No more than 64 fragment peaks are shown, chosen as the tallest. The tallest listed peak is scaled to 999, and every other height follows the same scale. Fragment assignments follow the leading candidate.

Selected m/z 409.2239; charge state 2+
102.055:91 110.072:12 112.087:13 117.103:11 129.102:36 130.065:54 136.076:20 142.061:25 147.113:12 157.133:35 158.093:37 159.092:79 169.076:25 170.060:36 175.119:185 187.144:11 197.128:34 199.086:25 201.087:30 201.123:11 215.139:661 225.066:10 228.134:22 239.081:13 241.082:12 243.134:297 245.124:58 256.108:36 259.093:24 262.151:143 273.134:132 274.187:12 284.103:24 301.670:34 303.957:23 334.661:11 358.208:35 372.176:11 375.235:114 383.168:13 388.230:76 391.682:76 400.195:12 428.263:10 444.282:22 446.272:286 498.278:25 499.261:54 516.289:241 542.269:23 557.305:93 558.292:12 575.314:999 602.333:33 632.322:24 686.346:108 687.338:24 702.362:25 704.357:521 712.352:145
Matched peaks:
mz,ion
175.119,y1 +R
262.151,y2 +S
375.235,y3 +L
446.272,y4 +A
575.314,y5 +E
704.357,y6 +E
243.134,b2 +LE
372.176,b3 +E
158.093,y1-NH3
245.124,y2-NH3
358.208,y3-NH3
428.263,y4-H2O
557.305,y5-H2O
558.292,y5-NH3
686.346,y6-H2O
215.139,a2
201.087,internal-EA
201.123,internal-LS
241.082,internal-EE-H2O
259.093,internal-EE
102.055,E immonium
112.087,R-NH3 immonium
Ranked matches:
1) LEEALSR	99%
Modified residues: none | Formula: C34H60N10O13 | Precursor error: -1.1 ppm | Bonds covered: 6 of 6 | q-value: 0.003 | Observed mass: 816.433 Da | Order taken from the database: none

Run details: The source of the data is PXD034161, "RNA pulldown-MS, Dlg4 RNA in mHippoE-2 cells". Organism of origin: Mus musculus. The sample: strain: mHippoE-2; material: hippocampal cell line lysate; extract: RNA pulldown, streptavidin-agarose, biotin elution. The proteins were cleaved with trypsin. Mass spectrometer: Q Exactive HF.